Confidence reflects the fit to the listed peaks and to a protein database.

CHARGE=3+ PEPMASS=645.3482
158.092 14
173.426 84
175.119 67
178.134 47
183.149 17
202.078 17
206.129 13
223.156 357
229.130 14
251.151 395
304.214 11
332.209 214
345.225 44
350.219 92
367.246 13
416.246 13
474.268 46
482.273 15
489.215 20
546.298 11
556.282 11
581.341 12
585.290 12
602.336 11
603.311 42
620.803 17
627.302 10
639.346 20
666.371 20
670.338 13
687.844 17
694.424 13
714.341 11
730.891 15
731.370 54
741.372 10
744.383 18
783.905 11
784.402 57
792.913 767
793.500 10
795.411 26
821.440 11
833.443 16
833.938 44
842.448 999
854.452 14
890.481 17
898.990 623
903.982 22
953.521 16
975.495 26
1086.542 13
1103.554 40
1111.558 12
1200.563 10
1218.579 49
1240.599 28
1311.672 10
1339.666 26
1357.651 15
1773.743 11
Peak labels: {"y1": 175.12, "y3": 345.23, "y4": 474.27, "y5": 603.31, "y6": 731.37, "y8": 975.50, "y9": 1103.55, "y10": 1218.58, "y11++": 687.84, "y12++": 744.38, "y13++": 792.91, "y14++": 842.45, "y15++": 898.99, "b2": 251.15, "b3": 350.22, "b7++": 416.25, "b10++": 602.34, "b11++": 666.37, "b12++": 730.89, "b13++": 795.41, "y1-NH3": 158.09, "y2-NH3": 229.13, "y6-NH3": 714.34, "y10-H2O": 1200.56, "y11-NH3": 1357.65, "y13-H2O++": 783.91, "y13-NH3++": 784.40, "y14-H2O++": 833.44, "y14-NH3++": 833.94, "y15-NH3++": 890.48, "b3-H2O": 332.21, "a2": 223.16, "parent-H2O+++": 639.35, "internal-PLR": 367.25, "internal-PLRD": 482.27, "internal-PLRDQM": 741.37}
Best hit: HLVPLRDQMLQEEVAR (99%)
Chemical formula: C83H140N26O25S
Calculated mass: 1933.0204 Da
Explained intensity: 90%
Measured neutral mass: 1933.023 Da
Order not shown by the fragments: M9-L10, V14-A15

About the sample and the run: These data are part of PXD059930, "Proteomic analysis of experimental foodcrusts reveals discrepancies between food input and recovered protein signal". Proteolytic enzyme: trypsin. Acquisition details: instrument Orbitrap Fusion, fragmentation HCD.